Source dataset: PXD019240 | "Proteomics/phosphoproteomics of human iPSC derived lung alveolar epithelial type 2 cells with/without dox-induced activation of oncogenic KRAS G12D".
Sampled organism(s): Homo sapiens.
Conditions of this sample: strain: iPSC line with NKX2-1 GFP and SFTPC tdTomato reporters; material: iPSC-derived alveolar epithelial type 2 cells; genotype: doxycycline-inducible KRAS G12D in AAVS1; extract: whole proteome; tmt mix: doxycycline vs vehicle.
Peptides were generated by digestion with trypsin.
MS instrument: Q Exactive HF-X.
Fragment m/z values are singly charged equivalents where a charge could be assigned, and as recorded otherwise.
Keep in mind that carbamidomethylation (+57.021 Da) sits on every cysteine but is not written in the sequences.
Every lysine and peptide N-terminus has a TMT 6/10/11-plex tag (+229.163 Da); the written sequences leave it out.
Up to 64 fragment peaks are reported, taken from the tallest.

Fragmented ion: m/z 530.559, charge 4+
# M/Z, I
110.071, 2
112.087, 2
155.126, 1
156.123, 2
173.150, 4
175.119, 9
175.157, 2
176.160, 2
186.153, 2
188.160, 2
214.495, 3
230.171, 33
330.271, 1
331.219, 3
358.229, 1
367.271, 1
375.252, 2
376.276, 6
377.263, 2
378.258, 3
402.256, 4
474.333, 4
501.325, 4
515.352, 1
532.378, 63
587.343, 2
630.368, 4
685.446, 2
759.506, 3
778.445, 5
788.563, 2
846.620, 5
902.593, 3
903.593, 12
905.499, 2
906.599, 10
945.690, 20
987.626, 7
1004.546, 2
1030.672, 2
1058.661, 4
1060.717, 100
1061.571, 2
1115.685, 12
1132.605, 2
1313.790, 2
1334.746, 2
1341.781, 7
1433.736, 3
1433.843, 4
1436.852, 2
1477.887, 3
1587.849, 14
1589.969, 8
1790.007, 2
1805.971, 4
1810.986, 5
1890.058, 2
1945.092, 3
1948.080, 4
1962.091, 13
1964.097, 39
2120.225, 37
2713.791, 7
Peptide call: TAVEKAGPEMDKR
Est. probability: 0.99
Other contenders: none
Monoisotopic mass: 2118.2076 Da; Explained intensity: 35%; Cleavages seen: 10 of 12; Protein's organism: Homo sapiens; Precursor neutral mass: 2118.207 Da
Assignments: 112.087 = R-17 immonium; 175.119 = y1; 230.171 = cleaved tag; 331.219 = b1; 402.256 = b2; 501.325 = b3; 515.352 = y2-17; 532.378 = y2; 630.368 = b4; 778.445 = y4; 987.626 = b5; 1004.546 = y6; 1030.672 = a6; 1058.661 = b6; 1061.571 = y7; 1115.685 = b7; 1132.605 = y8; 1313.790 = a9; 1341.781 = b9; 1587.849 = b11; 1945.092 = b12